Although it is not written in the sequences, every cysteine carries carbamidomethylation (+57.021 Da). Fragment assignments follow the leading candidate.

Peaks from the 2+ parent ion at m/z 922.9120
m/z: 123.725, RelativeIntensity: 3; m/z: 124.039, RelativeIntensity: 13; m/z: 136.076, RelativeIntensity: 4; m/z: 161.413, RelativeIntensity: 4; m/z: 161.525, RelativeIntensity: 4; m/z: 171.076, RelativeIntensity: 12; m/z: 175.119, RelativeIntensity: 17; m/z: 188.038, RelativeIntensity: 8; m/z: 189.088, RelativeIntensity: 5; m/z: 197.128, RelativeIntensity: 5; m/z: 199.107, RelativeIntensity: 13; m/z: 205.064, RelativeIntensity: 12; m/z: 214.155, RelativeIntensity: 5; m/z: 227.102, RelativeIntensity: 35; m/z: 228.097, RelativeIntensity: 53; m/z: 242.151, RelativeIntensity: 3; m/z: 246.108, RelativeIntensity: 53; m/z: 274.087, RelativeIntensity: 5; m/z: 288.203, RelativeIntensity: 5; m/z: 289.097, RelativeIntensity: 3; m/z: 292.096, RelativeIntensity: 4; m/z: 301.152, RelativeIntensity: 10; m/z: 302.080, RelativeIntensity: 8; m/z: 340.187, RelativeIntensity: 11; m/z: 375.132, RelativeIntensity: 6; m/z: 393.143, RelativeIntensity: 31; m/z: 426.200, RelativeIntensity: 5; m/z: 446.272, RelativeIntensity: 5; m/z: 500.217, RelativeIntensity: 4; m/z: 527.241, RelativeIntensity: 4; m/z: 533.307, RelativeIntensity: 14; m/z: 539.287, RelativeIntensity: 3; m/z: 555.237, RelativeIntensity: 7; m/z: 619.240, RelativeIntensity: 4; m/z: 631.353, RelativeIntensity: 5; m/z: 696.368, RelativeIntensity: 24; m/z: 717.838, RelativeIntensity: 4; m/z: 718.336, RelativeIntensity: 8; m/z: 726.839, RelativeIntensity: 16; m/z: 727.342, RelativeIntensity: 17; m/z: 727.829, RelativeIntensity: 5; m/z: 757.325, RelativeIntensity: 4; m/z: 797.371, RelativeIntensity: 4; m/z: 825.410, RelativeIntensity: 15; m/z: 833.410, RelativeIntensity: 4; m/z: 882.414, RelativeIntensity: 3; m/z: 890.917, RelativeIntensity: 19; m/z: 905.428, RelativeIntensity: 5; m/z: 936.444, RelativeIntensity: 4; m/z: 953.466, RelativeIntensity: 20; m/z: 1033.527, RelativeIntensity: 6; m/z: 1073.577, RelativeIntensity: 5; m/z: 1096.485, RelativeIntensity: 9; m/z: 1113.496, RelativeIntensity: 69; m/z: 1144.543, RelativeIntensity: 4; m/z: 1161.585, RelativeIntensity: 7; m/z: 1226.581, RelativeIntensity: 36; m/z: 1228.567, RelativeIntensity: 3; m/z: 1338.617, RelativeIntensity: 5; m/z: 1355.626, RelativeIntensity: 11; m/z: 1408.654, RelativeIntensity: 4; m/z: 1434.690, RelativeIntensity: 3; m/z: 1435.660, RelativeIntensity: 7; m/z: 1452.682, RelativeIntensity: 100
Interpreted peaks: {"136.076": "imm Y", "171.076": "b2-H2O", "175.119": "y1", "189.088": "b2", "199.107": "internal PE-CO", "205.064": "internal GM(+15.99)", "227.102": "internal PE", "228.097": "b3-H2O", "246.108": "b3", "274.087": "internal SGM(+15.99)-H2O", "288.203": "y2", "289.097": "internal CQ", "292.096": "internal SGM(+15.99)", "340.187": "internal PEI", "375.132": "b4-H2O", "393.143": "b4", "426.200": "b5-CH4SO", "446.272": "y4", "500.217": "internal PEIC", "533.307": "y5", "555.237": "b6-CH4SO", "619.240": "b6", "696.368": "y6", "717.838": "y12-H2O^2", "718.336": "y12-NH3^2", "726.839": "y12^2", "727.342": "y12^2 13C", "825.410": "y7", "890.917": "prec-CH4SO^2", "936.444": "y8-NH3", "953.466": "y8", "1096.485": "y9-NH3", "1113.496": "y9", "1226.581": "y10", "1355.626": "y11", "1435.660": "y12-NH3", "1452.682": "y12"}
Likeliest peptide: TSGM(+15.99)PEICQEYSGTLR
Reliability: very strong, 99%
Modifications: oxidation on M4; Explained intensity: 83%; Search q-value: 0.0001; Organism: Homo sapiens; Observed mass: 1843.809 Da; Residues whose order the peaks leave open: T1-S2, G13-T14

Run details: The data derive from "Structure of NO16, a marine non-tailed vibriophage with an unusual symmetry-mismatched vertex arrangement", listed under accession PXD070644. Species listed for the study: Vibrio anguillarum and Elsinorevirus NO16. The sample: material: SDS-PAGE gel band (60 kDa) of purified phage preparation; extract: in-gel trypsin digestion. Digestion of the proteins employed trypsin. The instrument was Orbitrap Exploris 240, and the fragmentation method was HCD.